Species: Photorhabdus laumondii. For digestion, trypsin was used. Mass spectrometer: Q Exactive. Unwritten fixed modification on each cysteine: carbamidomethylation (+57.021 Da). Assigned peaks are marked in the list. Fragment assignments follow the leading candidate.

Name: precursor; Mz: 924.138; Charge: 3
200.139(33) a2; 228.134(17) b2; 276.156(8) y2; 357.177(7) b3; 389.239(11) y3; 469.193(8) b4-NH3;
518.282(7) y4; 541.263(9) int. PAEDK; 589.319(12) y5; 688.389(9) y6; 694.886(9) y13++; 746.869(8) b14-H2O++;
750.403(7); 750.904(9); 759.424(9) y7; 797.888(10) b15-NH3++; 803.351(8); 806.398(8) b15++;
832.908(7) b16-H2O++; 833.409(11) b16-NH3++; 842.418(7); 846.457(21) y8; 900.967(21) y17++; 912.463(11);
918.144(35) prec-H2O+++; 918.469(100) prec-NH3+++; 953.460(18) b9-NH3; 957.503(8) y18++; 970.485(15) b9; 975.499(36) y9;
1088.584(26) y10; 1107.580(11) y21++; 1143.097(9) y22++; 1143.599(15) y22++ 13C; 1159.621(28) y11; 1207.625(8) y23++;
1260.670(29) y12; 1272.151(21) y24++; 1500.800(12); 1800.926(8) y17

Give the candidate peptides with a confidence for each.
QVEEAGDKLPAEDKTAIESAVAELEK 0.99

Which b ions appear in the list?
b2, b3, b9 and b15.